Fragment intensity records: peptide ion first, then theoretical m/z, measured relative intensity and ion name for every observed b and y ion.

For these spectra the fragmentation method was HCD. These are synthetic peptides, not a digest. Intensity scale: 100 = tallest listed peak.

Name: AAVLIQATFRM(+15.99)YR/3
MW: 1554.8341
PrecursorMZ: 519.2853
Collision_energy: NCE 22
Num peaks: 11
143.08 13 b2
242.15 23 b3
355.23 9 b4
445.22 2 y6^2+
468.32 2 b5
480.74 4 y7^2+
544.77 26 y8^2+
601.31 79 y9^2+
657.85 100 y10^2+
707.39 55 y11^2+
742.91 7 y12^2+

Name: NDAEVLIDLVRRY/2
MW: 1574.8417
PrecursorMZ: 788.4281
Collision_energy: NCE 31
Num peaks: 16
182.08 10 y1
230.08 9 b2
301.11 9 b3
338.18 5 y2
430.16 20 b4
524.32 4 y8^2+
529.23 16 b5
573.85 13 y9^2+
642.31 8 b6
673.89 100 y11^2+
697.89 12 b12^2+
706.44 34 y5
731.41 4 y12^2+
755.39 4 b7
821.46 4 y6
870.42 5 b8

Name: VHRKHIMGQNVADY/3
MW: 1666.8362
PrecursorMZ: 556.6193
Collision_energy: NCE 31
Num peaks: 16
182.08 87 y1
237.13 9 b2
297.11 60 y2
368.15 4 y3
393.24 5 b3
451.76 3 b7^2+
480.27 2 b8^2+
521.33 4 b4
544.30 21 b9^2+
601.32 100 b10^2+
650.86 46 b11^2+
658.39 3 b5
686.37 43 b12^2+
743.89 47 b13^2+
771.47 3 b6
902.51 3 b7